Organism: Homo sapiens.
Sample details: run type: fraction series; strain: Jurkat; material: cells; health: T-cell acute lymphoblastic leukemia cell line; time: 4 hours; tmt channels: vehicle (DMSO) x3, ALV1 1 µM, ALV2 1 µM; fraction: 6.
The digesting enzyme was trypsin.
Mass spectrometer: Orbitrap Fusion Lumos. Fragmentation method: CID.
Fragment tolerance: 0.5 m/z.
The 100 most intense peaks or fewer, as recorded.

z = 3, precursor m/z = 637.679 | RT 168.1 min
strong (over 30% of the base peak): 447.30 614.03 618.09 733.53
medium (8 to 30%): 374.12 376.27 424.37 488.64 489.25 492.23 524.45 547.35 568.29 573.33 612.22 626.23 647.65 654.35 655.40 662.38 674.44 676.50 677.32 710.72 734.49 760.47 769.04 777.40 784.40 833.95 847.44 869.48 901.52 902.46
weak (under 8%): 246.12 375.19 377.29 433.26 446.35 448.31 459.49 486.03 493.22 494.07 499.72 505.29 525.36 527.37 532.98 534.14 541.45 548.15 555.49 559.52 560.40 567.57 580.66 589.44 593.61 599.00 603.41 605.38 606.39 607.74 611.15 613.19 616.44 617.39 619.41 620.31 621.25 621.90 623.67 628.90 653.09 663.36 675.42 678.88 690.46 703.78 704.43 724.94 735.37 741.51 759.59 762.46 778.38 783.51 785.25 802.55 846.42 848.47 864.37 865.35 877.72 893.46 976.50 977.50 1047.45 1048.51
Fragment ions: 376.27 y1, 547.35 y3, 618.09 y4, 846.42 y6, 488.64 y7++, 647.65 b11++, 760.47 b6-H2O, 847.44 b7-H2O, 377.29 y1 isotope, 848.47 b7-H2O isotope
Peptide: RIYTIMSAEEVANGK[TMT6plex]
Conf.: almost certain
Modified residues: a TMT 6/10/11-plex tag on K15 | Intensity explained: 13% | Cleavages seen: 5 of 14 | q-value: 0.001 | Order not fixed by the main ion series: R1-A8, E10-V11, N13-G14